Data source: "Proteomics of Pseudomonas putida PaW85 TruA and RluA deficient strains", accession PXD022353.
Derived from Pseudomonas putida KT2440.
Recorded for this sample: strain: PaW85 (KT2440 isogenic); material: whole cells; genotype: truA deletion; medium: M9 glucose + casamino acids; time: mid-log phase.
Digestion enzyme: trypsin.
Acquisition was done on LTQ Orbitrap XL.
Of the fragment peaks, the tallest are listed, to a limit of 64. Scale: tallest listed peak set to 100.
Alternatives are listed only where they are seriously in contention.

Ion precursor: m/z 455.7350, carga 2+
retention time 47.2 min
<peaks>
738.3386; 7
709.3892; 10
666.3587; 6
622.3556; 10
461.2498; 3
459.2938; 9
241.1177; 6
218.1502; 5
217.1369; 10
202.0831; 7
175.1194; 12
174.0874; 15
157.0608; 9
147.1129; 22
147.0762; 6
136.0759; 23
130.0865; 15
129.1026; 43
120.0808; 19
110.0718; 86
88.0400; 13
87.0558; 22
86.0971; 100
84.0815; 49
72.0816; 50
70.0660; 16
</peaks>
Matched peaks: 147.1129 y1 | 218.1502 y2 | 459.2938 y4 | 622.3556 y5 | 709.3892 y6 | 202.0831 b2 | 129.1026 y1-H2O | 130.0865 y1-NH3 | 87.0558 a1 | 174.0874 a2 | 84.0815 Imm-K-NH3 | 86.0971 Imm-L/I | 136.0759 Imm-Y
Call: NSSYLQAK
Estimated confidence: 99%
Could also be: none in contention
Mods: none
Chemical formula: C39H63N11O14
Error: -0.2 ppm
Cleavages seen: 5 of 7
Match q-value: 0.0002
Observed mass: 909.455 Da